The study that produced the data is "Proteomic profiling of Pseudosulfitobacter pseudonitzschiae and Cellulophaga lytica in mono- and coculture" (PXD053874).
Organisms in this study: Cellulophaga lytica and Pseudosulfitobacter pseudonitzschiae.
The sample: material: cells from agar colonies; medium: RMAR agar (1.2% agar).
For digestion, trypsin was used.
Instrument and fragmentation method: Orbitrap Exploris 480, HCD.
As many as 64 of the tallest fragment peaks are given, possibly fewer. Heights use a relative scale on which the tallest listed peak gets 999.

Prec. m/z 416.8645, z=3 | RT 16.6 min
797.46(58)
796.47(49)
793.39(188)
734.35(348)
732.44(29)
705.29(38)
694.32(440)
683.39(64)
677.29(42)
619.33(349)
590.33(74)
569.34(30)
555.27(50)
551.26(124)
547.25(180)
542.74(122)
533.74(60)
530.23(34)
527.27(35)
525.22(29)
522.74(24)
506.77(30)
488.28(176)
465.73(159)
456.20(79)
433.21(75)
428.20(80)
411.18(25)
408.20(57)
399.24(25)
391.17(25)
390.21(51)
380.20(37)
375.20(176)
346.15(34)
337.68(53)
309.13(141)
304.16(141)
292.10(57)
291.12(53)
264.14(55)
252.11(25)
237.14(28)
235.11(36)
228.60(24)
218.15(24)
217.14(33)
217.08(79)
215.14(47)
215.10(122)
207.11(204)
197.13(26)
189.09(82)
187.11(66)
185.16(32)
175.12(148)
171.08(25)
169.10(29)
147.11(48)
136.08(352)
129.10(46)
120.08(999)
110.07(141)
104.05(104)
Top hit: FGNHVFNEER
Probability correct: 0.99
Other candidates: none
Modifications: none | Chemical formula: C55H77N17O17 | Precursor mass error: +2.7 ppm | Matched intensity: 50% | Bond coverage: 9 of 9 | Protein match: Glutamine synthetase catalytic region (Celly_2397, F0RH10) | Measured neutral mass: 1247.572 Da | Stretches of unproven order: none
Explained peaks:
ion	m/z
immonium H	110.07
immonium F	120.08
y1	175.12
b4++	228.60
internal HV	237.14
internal NH	252.11
y2	304.16
internal GNH	309.13
internal GNHV	408.20
a4	428.20
y3	433.21
b4	456.20
y7++	465.73
y8++	522.74
a5	527.27
y9-NH3++	542.74
y4	547.25
y9++	551.26
b5	555.27
y5-NH3	677.29
y5	694.32
y6	793.39
Looks chimeric with: VDMIAER, charge 2, m/z 417.21; its peaks: b2 215.10, b3 346.15, y3 375.20, y4 488.28, y5 619.33, y6 734.35